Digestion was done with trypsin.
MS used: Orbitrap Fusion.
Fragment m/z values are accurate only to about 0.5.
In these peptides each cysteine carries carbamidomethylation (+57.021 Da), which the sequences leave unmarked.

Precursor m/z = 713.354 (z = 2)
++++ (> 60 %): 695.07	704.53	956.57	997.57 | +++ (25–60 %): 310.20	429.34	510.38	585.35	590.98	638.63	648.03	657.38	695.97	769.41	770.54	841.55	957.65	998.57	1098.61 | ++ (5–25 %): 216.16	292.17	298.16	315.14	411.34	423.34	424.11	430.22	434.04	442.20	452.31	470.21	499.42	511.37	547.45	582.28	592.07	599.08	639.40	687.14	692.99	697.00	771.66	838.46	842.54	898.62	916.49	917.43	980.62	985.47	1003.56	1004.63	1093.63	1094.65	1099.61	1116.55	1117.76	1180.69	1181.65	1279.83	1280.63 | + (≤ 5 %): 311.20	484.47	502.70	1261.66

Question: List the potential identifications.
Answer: SGTSHDAIFSIYK
Probability: 99%
Other candidates: none

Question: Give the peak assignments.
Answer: 310.20 y2 | 423.34 y3 | 510.38 y4 | 657.38 y5 | 770.54 y6 | 841.55 y7 | 956.57 y8 | 1093.63 y9 | 547.45 y9 2+ | 1180.69 y10 | 590.98 y10 2+ | 470.21 b5 | 585.35 b6 | 769.41 b8 | 916.49 b9 | 1003.56 b10 | 1116.55 b11 | 292.17 y2-H2O | 315.14 b4-H2O | 452.31 b5-H2O | 985.47 b10-H2O | 1098.61 b11-H2O | 1261.66 b12-H2O | 442.20 a5 | 704.53 precursor-H2O 2+ | 511.37 y4 isotope | 771.66 y6 isotope | 842.54 y7 isotope | 917.43 b9 isotope | 957.65 y8 isotope | 1004.63 b10 isotope | 1094.65 y9 isotope | 1099.61 b11-H2O isotope | 1181.65 y10 isotope

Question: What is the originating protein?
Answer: Transcription regulatory protein SNF12 (SNF12, P53628), residues 322 to 334.

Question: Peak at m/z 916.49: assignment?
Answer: At m/z 916.49 the ion is b9, which denotes the first 9 residues (SGTSHDAIF), charge 1+.

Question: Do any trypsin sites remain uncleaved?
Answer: Missed sites: 0.